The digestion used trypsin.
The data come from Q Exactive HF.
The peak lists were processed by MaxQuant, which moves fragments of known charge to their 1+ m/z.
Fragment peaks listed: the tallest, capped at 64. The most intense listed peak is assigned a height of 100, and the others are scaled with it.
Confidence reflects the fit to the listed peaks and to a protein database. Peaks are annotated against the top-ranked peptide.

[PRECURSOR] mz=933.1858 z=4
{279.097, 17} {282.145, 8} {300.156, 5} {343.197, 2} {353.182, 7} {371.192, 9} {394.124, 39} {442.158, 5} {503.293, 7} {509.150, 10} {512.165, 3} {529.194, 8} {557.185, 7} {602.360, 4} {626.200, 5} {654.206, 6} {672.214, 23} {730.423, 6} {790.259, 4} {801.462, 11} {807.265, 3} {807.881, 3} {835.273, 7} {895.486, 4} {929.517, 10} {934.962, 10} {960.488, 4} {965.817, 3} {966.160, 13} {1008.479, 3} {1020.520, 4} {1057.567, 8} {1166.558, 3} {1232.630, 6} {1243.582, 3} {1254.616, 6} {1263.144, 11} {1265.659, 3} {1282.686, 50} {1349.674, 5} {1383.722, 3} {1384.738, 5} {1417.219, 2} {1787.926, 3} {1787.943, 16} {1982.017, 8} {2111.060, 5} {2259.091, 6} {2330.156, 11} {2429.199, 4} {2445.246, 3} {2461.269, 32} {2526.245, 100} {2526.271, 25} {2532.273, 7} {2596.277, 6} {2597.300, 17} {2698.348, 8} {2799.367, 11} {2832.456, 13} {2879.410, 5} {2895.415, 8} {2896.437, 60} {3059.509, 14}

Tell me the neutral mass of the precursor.
3728.714 Da, i.e. (m/z − 1.00728) × 4.

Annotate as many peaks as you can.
[(503.293, "y4"), (602.360, "y5"), (730.423, "y6"), (801.462, "y7"), (929.517, "y8"), (1057.567, "y9"), (1282.686, "y11"), (1383.722, "y12"), (1787.943, "y16"), (1982.017, "y18"), (2111.060, "y19"), (1263.144, "y23^2"), (2596.277, "y24"), (2895.415, "y27"), (965.817, "y27^3"), (279.097, "b2"), (394.124, "b3"), (557.185, "b4"), (672.214, "b5"), (835.273, "b6"), (1265.659, "y11-NH3"), (2461.269, "y23-CH4SO"), (1254.616, "y23-NH3^2"), (654.206, "b5-H2O"), (529.194, "a4"), (282.145, "internal PTT-H2O"), (300.156, "internal PTT"), (371.192, "internal PTTA"), (442.158, "internal YDY"), (509.150, "internal DDYD"), (2597.300, "y24 M+1")]

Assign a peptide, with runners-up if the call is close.
YDDYDYPTTAPVAM[Oxidation]EGHPGHLTPQQQAQVSQLR (high, 99%)

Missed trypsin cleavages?
No.